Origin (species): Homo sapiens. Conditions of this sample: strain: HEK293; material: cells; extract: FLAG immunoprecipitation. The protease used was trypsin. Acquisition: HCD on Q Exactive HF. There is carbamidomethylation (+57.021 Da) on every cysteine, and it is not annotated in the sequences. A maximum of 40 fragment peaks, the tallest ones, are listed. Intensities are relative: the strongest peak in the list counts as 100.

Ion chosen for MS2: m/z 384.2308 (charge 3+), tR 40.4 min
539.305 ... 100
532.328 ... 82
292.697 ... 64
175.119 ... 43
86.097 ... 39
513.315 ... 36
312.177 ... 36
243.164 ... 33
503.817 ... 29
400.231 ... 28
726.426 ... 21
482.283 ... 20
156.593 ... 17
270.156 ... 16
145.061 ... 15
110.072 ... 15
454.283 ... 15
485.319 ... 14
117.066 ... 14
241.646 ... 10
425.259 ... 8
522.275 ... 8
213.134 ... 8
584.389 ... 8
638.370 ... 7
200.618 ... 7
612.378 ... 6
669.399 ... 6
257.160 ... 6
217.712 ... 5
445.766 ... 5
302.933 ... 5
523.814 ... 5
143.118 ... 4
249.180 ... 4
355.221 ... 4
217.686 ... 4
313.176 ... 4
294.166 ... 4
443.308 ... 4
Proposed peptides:
* SGVRLVGGLHR | 99%
Mods: none | Formula: C49H87N19O13 | Error: -2.2 ppm | Protein's organism: Homo sapiens | Observed mass: 1149.671 Da | Termini: one end was not made by the enzyme | Residues the ladder does not order: none
Matched peaks:
  86.097 imm L/I
  110.072 imm H
  117.066 a2
  145.061 b2
  156.593 y2^2
  175.119 y1
  200.618 b4^2
  213.134 y3^2
  241.646 y4^2
  257.160 b5^2
  270.156 y5^2
  294.166 y2-H2O
  312.177 y2
  355.221 y10^3
  400.231 b4
  425.259 y3
  445.766 y8-NH3^2
  454.283 y8^2
  482.283 y4
  485.319 a5
  503.817 y9^2
  513.315 b5
  522.275 y5-NH3
  523.814 y10-NH3^2
  532.328 y10^2
  539.305 y5
  584.389 a6
  612.378 b6
  638.370 y6
  669.399 b7
  726.426 b8